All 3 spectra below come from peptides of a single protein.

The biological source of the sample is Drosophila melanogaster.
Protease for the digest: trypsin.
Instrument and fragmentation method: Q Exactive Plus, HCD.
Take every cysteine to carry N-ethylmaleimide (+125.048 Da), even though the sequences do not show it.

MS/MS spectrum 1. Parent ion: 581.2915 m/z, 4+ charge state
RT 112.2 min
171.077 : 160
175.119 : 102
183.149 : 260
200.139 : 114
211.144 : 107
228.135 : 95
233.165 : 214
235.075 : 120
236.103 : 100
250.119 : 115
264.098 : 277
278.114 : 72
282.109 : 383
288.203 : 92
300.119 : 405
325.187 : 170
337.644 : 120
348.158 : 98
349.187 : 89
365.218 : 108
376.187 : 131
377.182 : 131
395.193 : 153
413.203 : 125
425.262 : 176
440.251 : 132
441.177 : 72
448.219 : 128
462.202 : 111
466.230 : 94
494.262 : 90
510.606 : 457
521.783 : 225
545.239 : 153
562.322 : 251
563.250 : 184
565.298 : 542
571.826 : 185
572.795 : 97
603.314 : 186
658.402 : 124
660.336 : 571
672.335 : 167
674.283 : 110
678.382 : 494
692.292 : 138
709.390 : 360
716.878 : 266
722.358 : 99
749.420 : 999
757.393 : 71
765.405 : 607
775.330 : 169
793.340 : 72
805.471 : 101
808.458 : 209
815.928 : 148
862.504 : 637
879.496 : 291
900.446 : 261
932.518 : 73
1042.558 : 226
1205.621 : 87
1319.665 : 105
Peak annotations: b_2-CH4SO = 171.08 | y_1 = 175.12 | int. PL-CO = 183.15 | int. LN-CO = 200.14 | int. PL = 211.14 | int. LN = 228.14 | b_2 = 235.08 | int. NY-CO = 250.12 | int. NY = 278.11 | y_2 = 288.20 | int. PLN = 325.19 | b_3 = 348.16 | y_3 = 425.26 | y_7++ = 440.25 | int. NYY = 441.18 | b_4 = 462.20 | y_12+++ = 510.61 | y_8++ = 521.78 | b_5-H2O = 545.24 | y_4 = 562.32 | b_5 = 563.25 | y_9++ = 603.31 | y_10++ = 660.34 | b_6-H2O = 674.28 | b_6 = 692.29 | y_5 = 709.39 | y_11++ = 716.88 | y_12++ = 765.41 | b_7-H2O = 775.33 | b_7 = 793.34 | y_6 = 808.46 | y_13++ = 815.93 | y_7 = 879.50 | y_8 = 1042.56 | y_9 = 1205.62 | y_10 = 1319.67
Ranking:
- M[Oxidation]SLNTETPLNYYAVFHHLR, confident, 99%

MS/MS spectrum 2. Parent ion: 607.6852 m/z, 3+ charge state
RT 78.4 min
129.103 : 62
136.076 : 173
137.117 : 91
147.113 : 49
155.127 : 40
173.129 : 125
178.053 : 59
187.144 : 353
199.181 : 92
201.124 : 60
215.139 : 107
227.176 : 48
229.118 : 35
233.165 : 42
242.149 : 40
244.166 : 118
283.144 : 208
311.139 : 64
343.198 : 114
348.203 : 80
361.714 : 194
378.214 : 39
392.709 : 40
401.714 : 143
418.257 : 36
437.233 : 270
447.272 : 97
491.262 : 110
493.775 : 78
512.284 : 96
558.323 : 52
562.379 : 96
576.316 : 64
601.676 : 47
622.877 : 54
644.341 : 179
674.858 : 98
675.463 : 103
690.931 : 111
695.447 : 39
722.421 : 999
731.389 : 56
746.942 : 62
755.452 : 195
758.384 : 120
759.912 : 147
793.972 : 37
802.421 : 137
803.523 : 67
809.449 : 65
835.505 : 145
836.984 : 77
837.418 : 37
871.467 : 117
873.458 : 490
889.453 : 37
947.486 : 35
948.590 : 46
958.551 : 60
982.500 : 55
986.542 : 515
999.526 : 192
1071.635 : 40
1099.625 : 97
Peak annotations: y_1-H2O = 129.10 | imm(Y) = 136.08 | y_1 = 147.11 | int. LI-CO = 199.18 | int. VE-CO = 201.12 | int. LI = 227.18 | int. VE = 229.12 | int. PLH = 348.20 | y_6++ = 361.71 | b_8-H2O++ = 392.71 | b_8++ = 401.71 | y_7++ = 418.26 | b_9++ = 437.23 | int. PLHV = 447.27 | b_10++ = 493.78 | y_4 = 512.28 | int. PLHVE = 576.32 | p-H2O+++ = 601.68 | y_12-H2O++ = 622.88 | y_6 = 722.42 | b_7 = 731.39 | y_15++ = 793.97 | b_8 = 802.42 | y_7 = 835.51 | b_9 = 873.46 | y_8 = 948.59 | a_10 = 958.55 | b_10 = 986.54 | a_11 = 1071.64 | b_11 = 1099.63
Ranking:
- YAARPATAALIPLHVEK, confident, 99%

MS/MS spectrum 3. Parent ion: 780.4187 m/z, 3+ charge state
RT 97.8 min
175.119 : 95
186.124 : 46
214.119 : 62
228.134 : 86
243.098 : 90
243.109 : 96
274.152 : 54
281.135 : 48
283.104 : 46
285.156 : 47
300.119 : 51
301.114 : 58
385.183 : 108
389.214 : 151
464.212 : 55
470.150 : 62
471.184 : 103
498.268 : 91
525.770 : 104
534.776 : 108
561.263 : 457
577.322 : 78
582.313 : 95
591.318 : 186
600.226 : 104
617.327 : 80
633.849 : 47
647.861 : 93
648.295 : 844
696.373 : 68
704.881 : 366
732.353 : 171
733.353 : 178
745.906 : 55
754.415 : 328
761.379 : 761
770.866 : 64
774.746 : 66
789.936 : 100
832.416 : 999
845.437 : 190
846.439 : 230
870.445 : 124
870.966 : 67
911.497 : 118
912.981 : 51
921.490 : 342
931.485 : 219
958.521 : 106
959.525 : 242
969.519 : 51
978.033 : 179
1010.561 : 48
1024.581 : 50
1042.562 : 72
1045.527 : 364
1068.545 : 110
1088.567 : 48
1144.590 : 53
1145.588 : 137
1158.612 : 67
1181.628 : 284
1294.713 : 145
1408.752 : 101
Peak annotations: y_1 = 175.12 | int. NV-CO = 186.12 | int. NV = 214.12 | int. IN = 228.13 | int. NQ = 243.11 | y_5++ = 281.14 | int. NVA = 285.16 | b_4 = 385.18 | y_4 = 464.21 | b_5 = 498.27 | b_10-H2O++ = 525.77 | b_10++ = 534.78 | y_5 = 561.26 | b_11-H2O++ = 582.31 | b_11++ = 591.32 | b_12++ = 647.86 | y_6 = 648.30 | b_13-NH3++ = 696.37 | b_13++ = 704.88 | b_14-NH3++ = 745.91 | b_14++ = 754.42 | y_7 = 761.38 | p-NH3+++ = 774.75 | b_15++ = 789.94 | y_8 = 832.42 | b_8 = 870.45 | y_16++ = 870.97 | y_17-NH3++ = 912.98 | y_17++ = 921.49 | y_9 = 931.49 | y_18-NH3++ = 969.52 | y_18++ = 978.03 | y_10 = 1045.53 | b_10 = 1068.55 | y_11 = 1158.61 | b_11 = 1181.63 | b_12 = 1294.71 | b_13 = 1408.75
Ranking:
- AANQLTDRPTIINVAISPSSDR, confident, 99%

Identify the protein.
2-hydroxyacyl-CoA lyase (Hacl, Q7K3B7).

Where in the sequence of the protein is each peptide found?
YAARPATAALIPLHVEK (127-143), MSLNTETPLNYYAVFHHLR (357-375), AANQLTDRPTIINVAISPSSDR (534-555).

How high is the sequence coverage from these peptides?
Sequence coverage: 58/568 residues, 10%.